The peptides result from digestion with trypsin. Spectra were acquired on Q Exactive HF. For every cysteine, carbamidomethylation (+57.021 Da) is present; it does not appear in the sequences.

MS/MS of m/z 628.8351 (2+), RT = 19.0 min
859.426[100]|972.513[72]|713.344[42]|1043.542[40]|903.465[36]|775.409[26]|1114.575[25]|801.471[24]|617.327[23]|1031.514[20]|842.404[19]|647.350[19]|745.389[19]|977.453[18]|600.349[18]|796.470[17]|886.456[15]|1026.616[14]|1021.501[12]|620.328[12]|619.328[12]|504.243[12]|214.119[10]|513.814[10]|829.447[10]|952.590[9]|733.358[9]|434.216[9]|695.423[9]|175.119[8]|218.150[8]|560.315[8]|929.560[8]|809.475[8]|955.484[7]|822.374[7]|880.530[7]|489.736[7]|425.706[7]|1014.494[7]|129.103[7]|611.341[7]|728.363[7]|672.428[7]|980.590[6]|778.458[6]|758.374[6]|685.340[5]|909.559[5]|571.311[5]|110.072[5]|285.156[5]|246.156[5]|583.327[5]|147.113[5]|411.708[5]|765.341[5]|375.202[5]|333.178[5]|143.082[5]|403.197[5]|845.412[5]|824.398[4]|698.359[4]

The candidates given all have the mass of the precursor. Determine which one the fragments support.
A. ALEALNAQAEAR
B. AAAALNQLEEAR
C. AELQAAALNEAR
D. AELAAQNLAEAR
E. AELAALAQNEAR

B = AAAALNQLEEAR.

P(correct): 99%
Identified fragments:
143.082,b2+
175.119,y1+
214.119,b3+
246.156,y2+
285.156,b4+
375.202,y3+
504.243,y4+
617.327,y5+
728.363,y6-NH3+
745.389,y6+
842.404,y7-NH3+
859.426,y7+
955.484,y8-NH3+
972.513,y8+
1043.542,y9+
Another precursor seems to contribute: RLNTPLTLAEK, charge 2, m/z 628.37; its peaks: y1+ 147.113, b6+ 695.423, b7+ 796.470, b8+ 909.559, b9+ 980.590